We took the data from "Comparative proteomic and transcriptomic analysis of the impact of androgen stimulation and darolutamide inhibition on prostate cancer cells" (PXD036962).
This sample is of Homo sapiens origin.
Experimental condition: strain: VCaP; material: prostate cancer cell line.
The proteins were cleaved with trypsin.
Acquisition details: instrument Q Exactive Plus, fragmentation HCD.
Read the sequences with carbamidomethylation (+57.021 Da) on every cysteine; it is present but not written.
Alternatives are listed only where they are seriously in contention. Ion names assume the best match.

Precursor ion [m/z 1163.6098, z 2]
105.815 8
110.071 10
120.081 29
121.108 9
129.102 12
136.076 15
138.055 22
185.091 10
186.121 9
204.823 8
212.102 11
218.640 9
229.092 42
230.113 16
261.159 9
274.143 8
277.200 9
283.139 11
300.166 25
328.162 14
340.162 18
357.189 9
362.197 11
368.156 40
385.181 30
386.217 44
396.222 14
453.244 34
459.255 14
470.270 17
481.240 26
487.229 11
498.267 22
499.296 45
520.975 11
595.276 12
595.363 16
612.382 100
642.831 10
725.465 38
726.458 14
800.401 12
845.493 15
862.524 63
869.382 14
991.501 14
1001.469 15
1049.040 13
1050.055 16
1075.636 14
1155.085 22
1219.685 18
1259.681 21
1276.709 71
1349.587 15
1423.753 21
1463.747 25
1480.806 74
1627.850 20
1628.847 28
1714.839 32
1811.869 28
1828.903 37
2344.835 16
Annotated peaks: 110.071 [H immonium] | 120.081 [F immonium] | 212.102 [y(2)-H2O] | 229.092 [b(3)] | 230.113 [y(2)] | 300.166 [a(4)] | 328.162 [b(4)] | 357.189 [a(5)] | 368.156 [b(5)-NH3] | 385.181 [b(5)] | 386.217 [y(3)] | 470.270 [a(6)] | 481.240 [b(6)-NH3] | 498.267 [b(6)] | 499.296 [y(4)] | 595.276 [b(7)-NH3] | 595.363 [y(5)-NH3] | 612.382 [y(5)] | 725.465 [y(6)] | 845.493 [y(7)-NH3] | 862.524 [y(7)] | 991.501 [y(19)-NH3++] | 1049.040 [b(21)++] | 1075.636 [y(9)] | 1155.085 [prec-NH3++] | 1219.685 [y(11)] | 1259.681 [y(12)-NH3] | 1276.709 [y(12)] | 1423.753 [y(13)] | 1463.747 [y(14)-NH3] | 1480.806 [y(14)] | 1627.850 [y(15)] | 1628.847 [y(15) isotope] | 1714.839 [b(18)]
Match: GGNVGINSFGFGGSNVHIILRPN
Probability correct: 99%
Formula: C103H160N32O30
Bond coverage: 16 of 22
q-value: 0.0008
Protein match: Fatty acid synthase (FASN, P49327)
Position in protein: 385-407
Neutral mass: 2325.205 Da
Termini: one end was not made by the enzyme
Residues the ladder does not order: G1-N3, N7-S8, G13-S14, N15-V16, P22-N23